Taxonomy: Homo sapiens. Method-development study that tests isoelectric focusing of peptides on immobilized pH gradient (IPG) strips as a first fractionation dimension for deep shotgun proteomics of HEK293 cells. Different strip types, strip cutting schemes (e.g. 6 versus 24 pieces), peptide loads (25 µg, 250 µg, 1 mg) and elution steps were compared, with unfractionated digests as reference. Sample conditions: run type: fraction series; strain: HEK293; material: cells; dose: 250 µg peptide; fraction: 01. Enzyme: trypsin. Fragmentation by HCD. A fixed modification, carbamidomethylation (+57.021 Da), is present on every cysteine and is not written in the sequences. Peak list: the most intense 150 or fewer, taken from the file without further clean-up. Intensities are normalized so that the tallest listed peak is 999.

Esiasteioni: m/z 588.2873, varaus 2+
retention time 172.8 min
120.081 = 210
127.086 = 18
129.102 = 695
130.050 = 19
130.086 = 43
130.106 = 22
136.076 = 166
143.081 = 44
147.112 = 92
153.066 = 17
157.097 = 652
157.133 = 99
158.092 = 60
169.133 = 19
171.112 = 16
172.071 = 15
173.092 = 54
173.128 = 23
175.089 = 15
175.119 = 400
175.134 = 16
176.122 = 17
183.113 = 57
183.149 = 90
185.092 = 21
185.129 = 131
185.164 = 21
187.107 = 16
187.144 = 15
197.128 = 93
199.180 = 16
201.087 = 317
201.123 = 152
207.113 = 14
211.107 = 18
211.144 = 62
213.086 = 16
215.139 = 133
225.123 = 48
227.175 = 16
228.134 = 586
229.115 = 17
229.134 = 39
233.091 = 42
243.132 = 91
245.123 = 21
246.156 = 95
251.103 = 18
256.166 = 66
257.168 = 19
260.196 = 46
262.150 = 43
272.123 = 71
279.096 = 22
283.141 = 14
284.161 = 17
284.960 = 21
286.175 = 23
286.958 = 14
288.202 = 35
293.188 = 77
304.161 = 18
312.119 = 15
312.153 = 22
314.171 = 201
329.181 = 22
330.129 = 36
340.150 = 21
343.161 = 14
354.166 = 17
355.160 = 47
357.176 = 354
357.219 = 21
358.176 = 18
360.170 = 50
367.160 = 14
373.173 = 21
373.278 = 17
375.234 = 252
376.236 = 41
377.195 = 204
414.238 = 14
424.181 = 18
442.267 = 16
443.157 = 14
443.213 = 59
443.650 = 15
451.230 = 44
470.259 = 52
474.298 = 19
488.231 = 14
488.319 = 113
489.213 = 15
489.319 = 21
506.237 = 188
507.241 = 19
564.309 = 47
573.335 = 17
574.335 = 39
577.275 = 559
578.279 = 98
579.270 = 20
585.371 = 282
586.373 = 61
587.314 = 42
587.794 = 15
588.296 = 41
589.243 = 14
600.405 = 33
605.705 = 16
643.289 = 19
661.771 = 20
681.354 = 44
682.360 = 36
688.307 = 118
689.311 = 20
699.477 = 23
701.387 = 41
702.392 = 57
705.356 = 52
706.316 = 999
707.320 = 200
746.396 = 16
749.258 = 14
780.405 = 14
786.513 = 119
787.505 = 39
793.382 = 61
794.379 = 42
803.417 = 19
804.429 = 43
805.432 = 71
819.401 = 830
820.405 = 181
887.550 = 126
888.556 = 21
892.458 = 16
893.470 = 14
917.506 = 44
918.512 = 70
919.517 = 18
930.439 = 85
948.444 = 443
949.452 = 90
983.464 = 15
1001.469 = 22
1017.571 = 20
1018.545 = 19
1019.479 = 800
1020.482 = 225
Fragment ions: {"706.316": "y6", "819.401": "y7", "1019.479": "y9", "129.102": "a1", "157.097": "b1", "228.134": "b2", "577.275": "y5", "948.444": "y8", "175.119": "y1", "357.176": "b3", "201.087": "internal AE", "1020.482": "y9 M+1", "377.195": "y3", "314.171": "internal AEI", "707.320": "y6 M+1", "506.237": "y4", "820.405": "y7 M+1", "215.139": "internal EI-CO", "688.307": "y6-H2O", "578.279": "y5 M+1", "246.156": "y2", "243.132": "internal EI", "949.452": "y8 M+1", "158.092": "y1-NH3", "443.213": "internal AEIE", "173.092": "internal AE-CO", "470.259": "b4", "360.170": "y3-NH3", "225.123": "internal EI-H2O", "330.129": "internal EAE", "329.181": "a3", "130.106": "a1 M+1", "689.311": "y6-H2O M+1", "507.241": "y4 M+1", "358.176": "b3 M+1", "176.122": "y1 M+1", "442.267": "a4", "312.119": "internal EAE-H2O", "489.213": "y4-NH3", "488.231": "y4-H2O"}
First choice: [Carbamyl]-IAEIEAEMAR
Estimated probability: 99%
PTMs: carbamylation on the N-terminus | Elemental formula: C48H82N14O18S | Calculated mass: 1174.5652 Da | Matched intensity: 65% | Cleavages seen: 9 of 9 | Source protein: Developmentally-regulated GTP-binding protein 1 (DRG1, Q9Y295) | Residues: 8-17 | Protein's organism: Homo sapiens | Residues whose order the peaks leave open: none